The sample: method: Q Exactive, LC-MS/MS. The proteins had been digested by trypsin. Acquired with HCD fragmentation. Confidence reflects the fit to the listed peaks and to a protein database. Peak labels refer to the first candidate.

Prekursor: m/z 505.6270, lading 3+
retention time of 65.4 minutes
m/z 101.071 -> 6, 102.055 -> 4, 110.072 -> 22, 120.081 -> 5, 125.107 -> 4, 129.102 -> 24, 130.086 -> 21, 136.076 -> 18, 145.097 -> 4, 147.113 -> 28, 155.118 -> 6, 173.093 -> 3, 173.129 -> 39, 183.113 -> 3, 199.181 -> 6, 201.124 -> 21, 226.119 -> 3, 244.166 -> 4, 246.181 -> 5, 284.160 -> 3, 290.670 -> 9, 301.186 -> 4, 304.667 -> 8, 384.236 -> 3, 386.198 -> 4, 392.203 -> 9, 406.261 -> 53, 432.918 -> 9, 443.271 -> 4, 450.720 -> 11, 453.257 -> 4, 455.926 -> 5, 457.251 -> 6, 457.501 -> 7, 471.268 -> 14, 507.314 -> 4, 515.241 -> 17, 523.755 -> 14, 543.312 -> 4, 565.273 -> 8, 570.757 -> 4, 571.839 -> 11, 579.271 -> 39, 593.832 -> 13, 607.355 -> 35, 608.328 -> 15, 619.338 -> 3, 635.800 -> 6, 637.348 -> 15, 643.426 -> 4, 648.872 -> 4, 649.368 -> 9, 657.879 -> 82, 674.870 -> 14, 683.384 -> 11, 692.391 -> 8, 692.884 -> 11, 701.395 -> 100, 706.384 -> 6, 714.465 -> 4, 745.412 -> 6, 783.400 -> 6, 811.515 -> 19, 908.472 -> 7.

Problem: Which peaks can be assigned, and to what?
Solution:
101.071: immonium Q
102.055: immonium E
129.102: y1-H2O+
130.086: y1-NH3+
145.097: int(TA-CO)
147.113: y1+
173.093: int(TA)
173.129: a2+
183.113: b2-H2O+
201.124: b2+
284.160: b3-H2O+
507.314: y8++
571.839: y9++
607.355: y10++
619.338: b11-H2O++
648.872: y11-H2O++
649.368: y11-NH3++
657.879: y11++
692.391: y12-H2O++
692.884: y12-NH3++
701.395: y12++

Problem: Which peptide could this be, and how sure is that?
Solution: LSTAEREQALRLK
Assignment confidence: high, 99%

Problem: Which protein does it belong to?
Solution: Coiled-coil domain-containing protein 22 (CCDC22, O60826), residues 374 to 386.

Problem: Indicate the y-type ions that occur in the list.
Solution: y1, y8, y9, y10, y11 and y12.